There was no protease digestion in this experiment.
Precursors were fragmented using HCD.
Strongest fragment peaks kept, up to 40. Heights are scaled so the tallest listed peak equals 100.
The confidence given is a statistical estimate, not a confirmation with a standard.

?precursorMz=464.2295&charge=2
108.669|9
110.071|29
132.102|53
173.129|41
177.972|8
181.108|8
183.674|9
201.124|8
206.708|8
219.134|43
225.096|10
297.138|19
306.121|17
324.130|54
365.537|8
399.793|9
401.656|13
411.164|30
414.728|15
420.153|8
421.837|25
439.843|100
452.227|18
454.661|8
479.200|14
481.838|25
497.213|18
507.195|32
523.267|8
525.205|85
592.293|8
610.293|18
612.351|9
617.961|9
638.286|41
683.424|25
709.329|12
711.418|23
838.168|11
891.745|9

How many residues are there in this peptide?
9 residues in total.

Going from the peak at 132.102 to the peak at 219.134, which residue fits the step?
The difference is 87.032, which corresponds to serine (S), residue mass 87.032.

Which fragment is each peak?
525.205 [b5] | 324.130 [b3] | 132.102 [y1] | 219.134 [y2] | 638.286 [b6] | 507.195 [b5-H2O] | 411.164 [b4] | 110.071 [imm. H] | 452.227 [internal HSNL] | 610.293 [a6] | 497.213 [a5] | 306.121 [b3-H2O] | 709.329 [b7] | 225.096 [internal HS] | 201.124 [y2-H2O]

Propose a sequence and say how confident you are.
  DAHSNLASI | 0.99

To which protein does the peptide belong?
UDP-N-acetylglucosamine--peptide N-acetylglucosaminyltransferase 110 kDa subunit (OGT, O15294), residues 430 to 438.

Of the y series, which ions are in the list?
y1 and y2.

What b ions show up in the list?
b3, b4, b5, b6 and b7.